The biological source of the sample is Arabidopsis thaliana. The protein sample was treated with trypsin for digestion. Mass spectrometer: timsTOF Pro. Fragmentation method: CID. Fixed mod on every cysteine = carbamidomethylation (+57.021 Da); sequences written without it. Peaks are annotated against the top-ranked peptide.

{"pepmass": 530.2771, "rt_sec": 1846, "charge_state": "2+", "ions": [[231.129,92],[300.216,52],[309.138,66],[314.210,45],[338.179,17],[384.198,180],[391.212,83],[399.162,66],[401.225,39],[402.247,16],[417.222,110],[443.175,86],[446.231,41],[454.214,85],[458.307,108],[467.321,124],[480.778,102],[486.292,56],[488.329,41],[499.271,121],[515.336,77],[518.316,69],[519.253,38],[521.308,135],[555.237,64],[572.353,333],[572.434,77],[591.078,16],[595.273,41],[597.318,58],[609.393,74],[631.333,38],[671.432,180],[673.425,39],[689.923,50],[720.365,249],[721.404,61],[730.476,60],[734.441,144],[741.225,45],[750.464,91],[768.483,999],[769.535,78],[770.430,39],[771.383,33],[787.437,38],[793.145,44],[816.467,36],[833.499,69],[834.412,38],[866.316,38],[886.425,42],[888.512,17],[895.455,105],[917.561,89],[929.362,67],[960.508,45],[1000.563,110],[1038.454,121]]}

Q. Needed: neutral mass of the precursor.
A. It comes to 1058.540 Da, via (m/z − 1.00728) × 2.

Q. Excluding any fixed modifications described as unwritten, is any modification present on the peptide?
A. No modifications to list.

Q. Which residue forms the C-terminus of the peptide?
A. Residue: arginine (R).

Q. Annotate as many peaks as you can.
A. y3 402.247 | y4 515.336 | y5 572.353 | y6 671.432 | y7 768.483

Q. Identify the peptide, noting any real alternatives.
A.
* MCPVGLQVR (0.99)

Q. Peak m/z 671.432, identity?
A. Peak m/z 671.432 -> y6: the last 6 residues (VGLQVR), charge 1+.